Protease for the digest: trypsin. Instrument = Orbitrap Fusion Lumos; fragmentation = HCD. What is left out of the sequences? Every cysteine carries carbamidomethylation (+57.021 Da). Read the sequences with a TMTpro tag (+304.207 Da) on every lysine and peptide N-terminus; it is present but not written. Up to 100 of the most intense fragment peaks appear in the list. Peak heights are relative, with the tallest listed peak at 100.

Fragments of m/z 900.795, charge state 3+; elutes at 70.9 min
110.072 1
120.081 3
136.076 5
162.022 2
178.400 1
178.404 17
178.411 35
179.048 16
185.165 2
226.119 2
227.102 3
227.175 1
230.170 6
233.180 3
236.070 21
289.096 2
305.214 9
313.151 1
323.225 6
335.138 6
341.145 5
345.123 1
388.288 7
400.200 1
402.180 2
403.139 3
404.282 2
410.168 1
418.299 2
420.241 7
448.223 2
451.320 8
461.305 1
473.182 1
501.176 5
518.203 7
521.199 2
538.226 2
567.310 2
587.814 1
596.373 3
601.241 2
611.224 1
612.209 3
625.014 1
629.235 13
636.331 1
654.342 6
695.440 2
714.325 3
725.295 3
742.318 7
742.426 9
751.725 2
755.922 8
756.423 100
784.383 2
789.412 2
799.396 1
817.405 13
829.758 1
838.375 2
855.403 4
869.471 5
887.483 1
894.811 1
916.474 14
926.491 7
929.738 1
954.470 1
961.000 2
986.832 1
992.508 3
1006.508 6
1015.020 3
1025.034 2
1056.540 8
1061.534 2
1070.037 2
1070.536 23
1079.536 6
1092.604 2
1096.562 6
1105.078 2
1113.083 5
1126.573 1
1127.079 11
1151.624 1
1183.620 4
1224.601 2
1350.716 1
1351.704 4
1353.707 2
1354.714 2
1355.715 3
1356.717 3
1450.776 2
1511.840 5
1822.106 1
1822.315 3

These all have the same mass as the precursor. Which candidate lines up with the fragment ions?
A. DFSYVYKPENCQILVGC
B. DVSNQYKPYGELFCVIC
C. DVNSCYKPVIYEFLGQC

Answer: A
Count the b and y ions that match: 18 for A, 2 for B and 2 for C.

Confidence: confident, 99%
Assignments:
immonium F 120.081
immonium Y 136.076
y1 179.048
int(PE) 227.102
int(IL) 227.175
y2 236.070
int(CQ) 289.096
whole tag 305.214
y3 335.138
int(PEN) 341.145
int(CQI) 402.180
int(NCQ) 403.139
b1 420.241
y4 448.223
int(PENC) 501.176
b2 567.310
int(YK) 596.373
int(PENCQ) 629.235
b3-H2O 636.331
b3 654.342
int(VYK) 695.440
int(PENCQI) 742.318
b7^2+ 756.423
a4 789.412
b4-H2O 799.396
b4 817.405
b9^2+ 869.471
b5 916.474
b10^2+ 926.491
b11^2+ 1006.508
y14-H2O^2+ 1015.020
b6-H2O 1061.534
b12^2+ 1070.536
b6 1079.536
b13^2+ 1127.079
b14^2+ 1183.620
b7 1511.840